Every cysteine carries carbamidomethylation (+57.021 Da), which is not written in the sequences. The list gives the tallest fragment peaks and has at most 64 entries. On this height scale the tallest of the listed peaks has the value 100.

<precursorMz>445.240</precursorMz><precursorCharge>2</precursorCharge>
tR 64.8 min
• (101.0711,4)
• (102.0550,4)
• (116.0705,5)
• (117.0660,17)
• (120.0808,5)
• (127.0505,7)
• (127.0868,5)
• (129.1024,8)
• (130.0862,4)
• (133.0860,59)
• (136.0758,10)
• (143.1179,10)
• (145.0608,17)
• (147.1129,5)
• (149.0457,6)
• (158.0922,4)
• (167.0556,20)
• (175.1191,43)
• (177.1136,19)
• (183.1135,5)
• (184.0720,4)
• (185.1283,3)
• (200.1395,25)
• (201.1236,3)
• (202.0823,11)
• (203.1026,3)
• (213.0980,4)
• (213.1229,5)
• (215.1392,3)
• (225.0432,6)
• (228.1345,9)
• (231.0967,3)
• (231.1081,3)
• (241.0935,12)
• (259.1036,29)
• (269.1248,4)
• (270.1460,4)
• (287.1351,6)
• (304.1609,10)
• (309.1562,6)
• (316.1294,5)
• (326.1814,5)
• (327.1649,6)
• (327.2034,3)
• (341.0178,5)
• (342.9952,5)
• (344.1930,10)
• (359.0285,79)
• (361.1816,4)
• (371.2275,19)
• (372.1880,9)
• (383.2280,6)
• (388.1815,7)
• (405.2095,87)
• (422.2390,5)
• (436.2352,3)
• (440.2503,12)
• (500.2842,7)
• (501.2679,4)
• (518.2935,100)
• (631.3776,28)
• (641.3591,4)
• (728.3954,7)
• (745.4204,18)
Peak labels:
175.1191 → y1 +R
304.1609 → y2 +E
405.2095 → y3 +T
518.2935 → y4 +L
631.3776 → y5 +L
745.4204 → y6 +N
145.0608 → b2 +GS
259.1036 → b3 +N
372.1880 → b4 +L
158.0922 → y1-17
287.1351 → y2-17
388.1815 → y3-17
500.2842 → y4-18
501.2679 → y4-17
728.3954 → y6-17
127.0505 → b2-18
241.0935 → b3-18
117.0660 → a2
231.1081 → a3
344.1930 → a4
436.2352 → p-18^2
184.0720 → internal SN-18
200.1395 → internal NL-28
202.0823 → internal SN
203.1026 → internal TE-28
215.1392 → internal LT
228.1345 → internal NL
231.0967 → internal TE
102.0550 → Imm-E
Ranked matches:
1. GSNLLTER: secure, 99%
Molecular formula: C36H64N12O14; Monoisotopic mass: 888.4665 Da; Explained intensity: 58%; Bond coverage: 6 of 7; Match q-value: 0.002; Protein: Gamma-glutamylcyclotransferase (GGCT, O75223); Position in protein: 23-30; Organism: Homo sapiens; Termini: one end was not made by the enzyme

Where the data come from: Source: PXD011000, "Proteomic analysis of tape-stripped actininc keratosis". The sample derives from Homo sapiens. Tape-stripped stratum corneum; RapiGest extraction with sonication and heating, TCEP reduction, iodoacetamide alkylation, trypsin digestion, Oasis HLB desalting; label-free LC-MS/MS on Q Exactive. Sample details: material: skin stratum corneum (tape strip); clinical group: normal skin. The proteins had been digested by trypsin. Spectra were acquired by HCD fragmentation; the instrument was Q Exactive.